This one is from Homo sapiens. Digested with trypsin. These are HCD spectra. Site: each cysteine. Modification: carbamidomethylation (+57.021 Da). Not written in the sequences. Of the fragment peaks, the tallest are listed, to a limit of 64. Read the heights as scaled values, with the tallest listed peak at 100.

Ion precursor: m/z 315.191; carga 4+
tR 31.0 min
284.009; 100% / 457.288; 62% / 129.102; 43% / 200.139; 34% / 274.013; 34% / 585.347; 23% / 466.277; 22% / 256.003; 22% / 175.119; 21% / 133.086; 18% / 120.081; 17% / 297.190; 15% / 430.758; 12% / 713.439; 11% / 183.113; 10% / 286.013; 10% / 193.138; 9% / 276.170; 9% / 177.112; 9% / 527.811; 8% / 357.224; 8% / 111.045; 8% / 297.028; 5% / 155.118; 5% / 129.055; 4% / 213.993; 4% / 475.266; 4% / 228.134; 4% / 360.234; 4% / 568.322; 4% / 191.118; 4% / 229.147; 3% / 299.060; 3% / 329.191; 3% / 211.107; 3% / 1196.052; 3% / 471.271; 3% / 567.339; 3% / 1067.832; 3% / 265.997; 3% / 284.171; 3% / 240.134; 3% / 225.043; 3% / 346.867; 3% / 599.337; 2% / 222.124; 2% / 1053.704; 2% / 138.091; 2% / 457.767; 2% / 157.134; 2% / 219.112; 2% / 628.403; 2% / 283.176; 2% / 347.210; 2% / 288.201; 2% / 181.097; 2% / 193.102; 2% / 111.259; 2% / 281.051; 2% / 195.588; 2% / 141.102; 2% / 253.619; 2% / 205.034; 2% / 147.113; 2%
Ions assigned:
- y1 +R, 175.119
- y3 +GK, 360.234
- y4 +P, 457.288
- y4++, 229.147
- y5 +Q, 585.347
- y6 +K, 713.439
- y6++, 357.224
- y7++ +F, 430.758
- y8++ +A, 466.277
- y5-NH3, 568.322
- y8-NH3++, 457.767
- PGK internal, 283.176
- AFK internal, 347.210
- AFKQ internal, 475.266
- immonium F, 120.081
Call: VNLAFKQPGKR - firm
PTMs: none | Elemental formula: C57H96N18O14 | Cleavages seen: 7 of 10 | Species: Homo sapiens | Measured neutral mass: 1256.735 Da | Residues the ladder does not order: V1-L3, G9-K10